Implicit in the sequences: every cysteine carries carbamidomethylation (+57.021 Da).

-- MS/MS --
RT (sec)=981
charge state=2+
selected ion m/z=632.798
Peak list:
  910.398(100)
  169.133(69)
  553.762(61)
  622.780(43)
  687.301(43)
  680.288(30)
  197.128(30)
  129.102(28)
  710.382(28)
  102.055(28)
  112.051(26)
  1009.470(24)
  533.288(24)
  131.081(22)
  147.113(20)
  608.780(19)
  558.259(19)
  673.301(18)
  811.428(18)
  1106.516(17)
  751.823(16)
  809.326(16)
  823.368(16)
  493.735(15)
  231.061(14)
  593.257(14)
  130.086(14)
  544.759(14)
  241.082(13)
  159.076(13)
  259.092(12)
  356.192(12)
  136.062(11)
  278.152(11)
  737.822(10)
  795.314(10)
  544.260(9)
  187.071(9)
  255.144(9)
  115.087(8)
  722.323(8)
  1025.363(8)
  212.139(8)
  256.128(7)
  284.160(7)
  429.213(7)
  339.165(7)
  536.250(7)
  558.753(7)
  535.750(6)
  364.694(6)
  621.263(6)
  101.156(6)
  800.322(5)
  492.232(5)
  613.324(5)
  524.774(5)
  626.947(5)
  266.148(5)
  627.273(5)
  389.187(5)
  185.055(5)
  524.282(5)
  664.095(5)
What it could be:
1) SAPVSTTETEDK, 99%
Calculated monoisotopic mass: 1263.5830 Da
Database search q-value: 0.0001
Source protein: Intermembrane lipid transfer protein VPS13A (VPS13A, Q96RL7)
Protein positions: 1021-1032
Taxon: Homo sapiens
Neutral mass: 1263.581 Da
Fragment annotation: Imm-E = 102.06; y1-H2O = 129.10; y1-NH3 = 130.09; a2 = 131.08; y1 = 147.11; b2 = 159.08; b3 = 256.13; PVS-H2O internal = 266.15; PVS internal = 284.16; y4 = 492.23; y10-H2O^2 = 544.76; y10^2 = 553.76; y5 = 621.26; y6 = 722.32; y7 = 823.37; y8 = 910.40; y9 = 1009.47; y10 = 1106.52

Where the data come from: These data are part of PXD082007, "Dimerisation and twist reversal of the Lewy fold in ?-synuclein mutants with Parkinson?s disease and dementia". Material from Homo sapiens was analysed. Recorded for this sample: material: brain; extract: sarkosyl-insoluble fraction; clinical group: Parkinson's disease; method: label-free LC-MS/MS, Q Exactive Plus. For digestion, trypsin was used. The experiment used HCD for fragmentation.